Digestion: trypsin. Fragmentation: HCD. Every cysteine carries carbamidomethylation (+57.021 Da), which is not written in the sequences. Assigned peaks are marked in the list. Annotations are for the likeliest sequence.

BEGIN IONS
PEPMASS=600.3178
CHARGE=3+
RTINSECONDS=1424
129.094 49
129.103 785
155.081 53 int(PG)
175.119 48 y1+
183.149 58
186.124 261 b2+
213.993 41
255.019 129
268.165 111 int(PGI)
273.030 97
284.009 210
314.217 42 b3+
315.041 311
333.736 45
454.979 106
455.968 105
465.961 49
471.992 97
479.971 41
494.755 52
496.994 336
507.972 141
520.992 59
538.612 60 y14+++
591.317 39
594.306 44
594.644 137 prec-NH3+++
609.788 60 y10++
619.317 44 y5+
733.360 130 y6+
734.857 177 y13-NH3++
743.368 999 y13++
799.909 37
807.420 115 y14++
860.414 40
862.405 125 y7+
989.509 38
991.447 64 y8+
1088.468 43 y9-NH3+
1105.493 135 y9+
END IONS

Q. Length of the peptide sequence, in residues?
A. Peptide length = 16 residues.

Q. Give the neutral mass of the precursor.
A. Take the m/z, subtract 1.00728, multiply what remains by 3, and you get 1797.932 Da.

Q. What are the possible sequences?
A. GKKPGIINEENNDSKR
Conf.: high